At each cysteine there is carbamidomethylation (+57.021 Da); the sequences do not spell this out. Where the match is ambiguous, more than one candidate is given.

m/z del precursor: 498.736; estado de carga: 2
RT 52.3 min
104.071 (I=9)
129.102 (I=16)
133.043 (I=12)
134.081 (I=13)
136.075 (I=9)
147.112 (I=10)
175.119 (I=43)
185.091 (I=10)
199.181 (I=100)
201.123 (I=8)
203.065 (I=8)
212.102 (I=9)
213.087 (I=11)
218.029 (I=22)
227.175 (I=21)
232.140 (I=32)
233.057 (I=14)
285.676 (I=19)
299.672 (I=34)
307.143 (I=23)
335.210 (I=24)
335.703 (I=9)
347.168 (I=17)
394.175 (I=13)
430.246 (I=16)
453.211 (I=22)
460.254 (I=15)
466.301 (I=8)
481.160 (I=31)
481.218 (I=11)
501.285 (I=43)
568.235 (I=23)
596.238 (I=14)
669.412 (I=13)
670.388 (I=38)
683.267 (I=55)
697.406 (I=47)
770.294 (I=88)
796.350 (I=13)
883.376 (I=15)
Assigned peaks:
| m/z | ion |
|---|---|
| 175.12 | y1 |
| 453.21 | y3 |
| 568.24 | y4 |
| 683.27 | y5 |
| 770.29 | y6 |
| 883.38 | y7 |
| 227.18 | b2 |
| 199.18 | a2 |
| 201.12 | internal LS |
| 203.07 | internal SD |
| 481.16 | internal SDDY |
| 136.08 | imm. Y |
Putative peptide: LLSDDYDR [very strong, 99%]
PTMs: none; Calculated mass: 995.4560 Da; Matched intensity: 45%; Bond coverage: 6 of 7; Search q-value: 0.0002; Protein's organism: Homo sapiens; Neutral mass: 995.457 Da; Order not shown by the fragments: Y6-D7

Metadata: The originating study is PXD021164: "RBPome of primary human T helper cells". The sample analysed here came from Homo sapiens. Recorded for this sample: material: induced regulatory CD4+ T cells; treatment: UV crosslinking; extract: oligo-dT RNA interactome capture eluate, RNase treated. Proteins were digested with trypsin. For these measurements the instrument was Q Exactive HF and fragmentation was done by HCD.